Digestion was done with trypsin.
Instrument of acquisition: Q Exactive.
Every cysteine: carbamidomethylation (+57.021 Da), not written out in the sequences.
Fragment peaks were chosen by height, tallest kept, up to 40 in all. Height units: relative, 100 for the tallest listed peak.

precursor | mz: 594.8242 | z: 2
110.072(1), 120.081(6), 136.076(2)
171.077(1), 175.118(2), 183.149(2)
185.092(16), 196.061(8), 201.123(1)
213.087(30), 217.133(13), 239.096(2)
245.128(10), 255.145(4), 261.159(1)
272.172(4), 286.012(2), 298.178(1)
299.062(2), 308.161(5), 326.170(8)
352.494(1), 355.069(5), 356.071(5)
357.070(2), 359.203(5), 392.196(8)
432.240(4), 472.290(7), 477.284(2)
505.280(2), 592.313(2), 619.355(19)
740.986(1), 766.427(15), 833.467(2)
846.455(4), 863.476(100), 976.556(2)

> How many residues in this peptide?
10 residues long.

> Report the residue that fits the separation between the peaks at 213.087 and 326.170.
A gap of 113.083 fits leucine or isoleucine (L/I), residue mass 113.084.

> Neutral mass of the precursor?
Taking the proton mass 1.00728 off the m/z and then multiplying by 2 gives 1187.634 Da.

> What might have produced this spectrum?
- DPIPFFLSPR | confident, 99%

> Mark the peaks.
120.081 immonium F
175.118 y1
185.092 a2
201.123 int(LS)
213.087 b2
217.133 int(PF-CO)
245.128 int(PF)
255.145 y2-NH3
261.159 int(FL)
272.172 y2
298.178 a3
308.161 b3-H2O
326.170 b3
359.203 y3
392.196 int(PFF)
432.240 y7^2
472.290 y4
505.280 int(IPFF)
592.313 int(PFFLS)
619.355 y5
766.427 y6
846.455 y7-NH3
863.476 y7
976.556 y8